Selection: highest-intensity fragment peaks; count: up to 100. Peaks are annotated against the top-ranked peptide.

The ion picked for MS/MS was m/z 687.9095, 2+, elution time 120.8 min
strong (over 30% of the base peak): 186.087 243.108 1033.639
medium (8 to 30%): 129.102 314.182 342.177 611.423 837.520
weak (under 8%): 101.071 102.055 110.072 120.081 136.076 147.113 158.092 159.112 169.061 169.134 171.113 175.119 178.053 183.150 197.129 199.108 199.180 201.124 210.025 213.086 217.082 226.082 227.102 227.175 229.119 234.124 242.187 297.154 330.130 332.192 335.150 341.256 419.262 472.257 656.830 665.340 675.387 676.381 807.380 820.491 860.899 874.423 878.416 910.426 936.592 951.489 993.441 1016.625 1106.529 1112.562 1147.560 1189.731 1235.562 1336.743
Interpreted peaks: [(102.055, "E immonium"), (158.092, "a2"), (169.061, "b2-NH3"), (169.134, "internal VP-CO"), (175.119, "y1"), (186.087, "b2"), (197.129, "internal VP"), (199.108, "internal PE-CO"), (199.180, "internal IL-CO"), (226.082, "b3-NH3"), (227.102, "internal PE"), (227.175, "internal IL"), (243.108, "b3"), (314.182, "a4"), (342.177, "b4"), (419.262, "y7^2+"), (611.423, "y5"), (820.491, "y7-NH3"), (837.520, "y7"), (936.592, "y8"), (1033.639, "y9"), (1189.731, "y11")]
Call: NAGVPVPEPILLR
Confidence: very strong, 99%
Modifications: none; Calculated monoisotopic mass: 1373.8031 Da; Intensity explained: 75%; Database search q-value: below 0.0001; Precursor neutral mass: 1373.804 Da; Order not fixed by the main ion series: N1-A2, P7-E8, P9-L12

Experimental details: Sample organism: Drosophila melanogaster. The sample: material: whole larvae lysate; extract: anti-Myc immunoprecipitation. Protease: trypsin. MS instrument: Q Exactive.